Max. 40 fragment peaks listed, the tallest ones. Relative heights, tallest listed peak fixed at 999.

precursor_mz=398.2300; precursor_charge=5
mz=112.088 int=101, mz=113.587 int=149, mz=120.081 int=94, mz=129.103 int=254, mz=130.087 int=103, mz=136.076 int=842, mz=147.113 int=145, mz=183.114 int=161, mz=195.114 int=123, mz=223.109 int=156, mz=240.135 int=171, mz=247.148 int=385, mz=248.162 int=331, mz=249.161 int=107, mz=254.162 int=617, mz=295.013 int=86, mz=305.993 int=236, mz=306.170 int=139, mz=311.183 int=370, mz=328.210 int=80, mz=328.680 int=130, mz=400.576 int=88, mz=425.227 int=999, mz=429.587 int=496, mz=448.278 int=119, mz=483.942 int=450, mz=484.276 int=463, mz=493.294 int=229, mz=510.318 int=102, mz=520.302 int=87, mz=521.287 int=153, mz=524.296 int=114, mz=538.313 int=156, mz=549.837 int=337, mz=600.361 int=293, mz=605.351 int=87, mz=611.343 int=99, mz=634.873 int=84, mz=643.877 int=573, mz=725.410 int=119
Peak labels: 147.113 y(1), 248.162 y(2), 493.294 y(8)^2, 549.837 y(9)^2, 600.361 y(10)^2, 400.576 y(10)^3, 725.410 y(12)^2, 483.942 y(12)^3, 254.162 b(2), 311.183 b(3), 425.227 b(4), 538.313 b(5), 643.877 b(11)^2, 429.587 b(11)^3, 129.103 y(1)-H2O, 130.087 y(1)-NH3, 520.302 b(5)-H2O, 521.287 b(5)-NH3, 634.873 b(11)-H2O^2, 510.318 a(5), 112.088 R-NH3 immonium, 136.076 Y immonium, 484.276 y(12)^3 iso1
Leading candidate: RPGNIYSTLKRPQVETK (prob. 99%)
Chemical formula: C87H147N27O26
Calculated monoisotopic mass: 1986.1011 Da
Cleavages seen: 10 of 16
Source protein: Raftlin (RFTN1, Q14699)
Location: 15-31
Stretches of unproven order: R1-P2, Y6-S7, K10-R11, P12-E15

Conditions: Species: Homo sapiens. The digesting enzyme was trypsin. Fragmentation was done with HCD.